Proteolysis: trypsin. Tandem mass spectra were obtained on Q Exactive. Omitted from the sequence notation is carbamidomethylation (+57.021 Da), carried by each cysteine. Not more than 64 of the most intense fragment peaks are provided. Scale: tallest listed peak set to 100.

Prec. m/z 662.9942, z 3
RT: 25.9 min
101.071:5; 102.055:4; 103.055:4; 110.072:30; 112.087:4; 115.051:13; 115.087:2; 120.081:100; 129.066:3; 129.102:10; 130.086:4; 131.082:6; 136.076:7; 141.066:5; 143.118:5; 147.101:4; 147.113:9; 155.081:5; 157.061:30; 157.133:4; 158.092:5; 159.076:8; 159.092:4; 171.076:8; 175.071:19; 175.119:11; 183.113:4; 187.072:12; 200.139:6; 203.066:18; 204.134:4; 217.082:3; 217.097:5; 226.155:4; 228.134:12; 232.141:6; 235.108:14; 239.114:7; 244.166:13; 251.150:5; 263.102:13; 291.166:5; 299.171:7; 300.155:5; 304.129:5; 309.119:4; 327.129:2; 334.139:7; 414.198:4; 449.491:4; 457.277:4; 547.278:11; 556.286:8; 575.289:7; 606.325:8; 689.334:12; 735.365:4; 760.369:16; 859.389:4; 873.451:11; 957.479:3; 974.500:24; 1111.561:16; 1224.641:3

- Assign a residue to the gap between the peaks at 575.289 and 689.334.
  The distance between the peaks is 114.045, which fits the residue mass of asparagine (N), 114.043.

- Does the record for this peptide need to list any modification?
  No, none to report.

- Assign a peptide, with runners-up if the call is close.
  SDFDALNIHTLANGGTQGR
Confidence: high

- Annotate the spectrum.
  {"y1": 175.119, "y2": 232.141, "y6": 575.289, "y7": 689.334, "y8": 760.369, "y9": 873.451, "y10": 974.500, "y11": 1111.561, "y11^2+": 556.286, "y12": 1224.641, "b2": 203.066, "y1-NH3": 158.092, "y10-NH3": 957.479, "y11-H2O^2+": 547.278, "b8-NH3": 859.389, "a2": 175.071, "internal GG": 115.051, "internal GT-CO": 131.082, "internal GT-H2O": 141.066, "internal GT": 159.076, "internal DA": 187.072, "internal LN-CO": 200.139, "internal LN": 228.134, "internal DF-CO": 235.108, "internal HT": 239.114, "internal IH": 251.150, "internal DF": 263.102, "internal ALN": 299.171, "internal DAL": 300.155, "internal FDA": 334.139, "internal DALN": 414.198, "immonium Q": 101.071, "immonium H": 110.072, "immonium R-NH3": 112.087, "immonium F": 120.081}